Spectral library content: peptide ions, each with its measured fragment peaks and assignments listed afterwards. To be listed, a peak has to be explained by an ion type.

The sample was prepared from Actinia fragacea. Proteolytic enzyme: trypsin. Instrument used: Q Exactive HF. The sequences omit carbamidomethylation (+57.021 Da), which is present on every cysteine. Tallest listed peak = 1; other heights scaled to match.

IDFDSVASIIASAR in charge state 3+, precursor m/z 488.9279
* 120.080  0.34 imm F
* 158.092  0.10 y1-NH3
* 175.118  0.31 y1
* 201.122  0.11 a2
* 229.116  0.16 b2
* 246.155  0.12 y2
* 263.101  0.14 internal DF
* 333.186  0.25 y3
* 404.223  1.00 y4
* 517.305  0.82 y5
* 630.389  0.17 y6
* 717.421  0.19 y7
* 788.454  0.14 y8
Estimated confidence: 99%